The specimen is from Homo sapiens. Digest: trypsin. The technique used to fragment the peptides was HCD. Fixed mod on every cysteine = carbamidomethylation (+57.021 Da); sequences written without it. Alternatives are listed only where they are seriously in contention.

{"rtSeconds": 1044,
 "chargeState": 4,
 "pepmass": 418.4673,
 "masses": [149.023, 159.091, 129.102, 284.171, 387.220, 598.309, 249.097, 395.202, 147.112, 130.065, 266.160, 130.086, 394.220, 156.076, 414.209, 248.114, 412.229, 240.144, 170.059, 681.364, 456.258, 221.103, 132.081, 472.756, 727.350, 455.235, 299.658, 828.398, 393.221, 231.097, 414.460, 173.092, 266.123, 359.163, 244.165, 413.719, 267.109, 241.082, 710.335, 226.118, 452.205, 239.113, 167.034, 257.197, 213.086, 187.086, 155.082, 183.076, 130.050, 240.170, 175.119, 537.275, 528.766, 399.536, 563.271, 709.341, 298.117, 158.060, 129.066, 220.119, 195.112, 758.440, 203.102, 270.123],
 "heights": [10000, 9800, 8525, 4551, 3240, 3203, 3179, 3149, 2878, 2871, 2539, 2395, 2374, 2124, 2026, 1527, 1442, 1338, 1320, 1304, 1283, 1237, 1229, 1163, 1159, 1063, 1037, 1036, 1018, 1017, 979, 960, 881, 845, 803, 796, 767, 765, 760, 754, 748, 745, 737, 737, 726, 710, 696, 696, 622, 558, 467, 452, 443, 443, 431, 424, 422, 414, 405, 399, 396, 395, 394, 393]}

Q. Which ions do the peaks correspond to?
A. 159.091 is W immonium, 129.102 is b2^2+, 284.171 is y2, 598.309 is y4, 395.202 is y3-NH3, 147.112 is y1, 266.160 is y2-H2O, 130.086 is y1-NH3, 394.220 is y3-H2O, 414.209 is precursor-NH3^4+, 412.229 is y3, 472.756 is b8^2+, 727.350 is y5, 299.658 is y4^2+, 828.398 is y6, 231.097 is TE internal, 414.460 is precursor-NH3^4+ isotope, 173.092 is AT internal, 266.123 is QH internal, 413.719 is b7-NH3^2+, 452.205 is WQH internal, 257.197 is b2, 213.086 is TE-H2O internal, 155.082 is AT-H2O internal, 240.170 is b2-NH3, 537.275 is b9^2+, 528.766 is b9-NH3^2+, 709.341 is y5-H2O, 203.102 is TE-CO internal

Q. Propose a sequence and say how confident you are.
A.
- KKKEEEATEWQHK (prob. 0.99)

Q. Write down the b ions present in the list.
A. b2, b8 and b9.

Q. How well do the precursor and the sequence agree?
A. With a calculated m/z of 418.4679, the error comes to -1.4 ppm.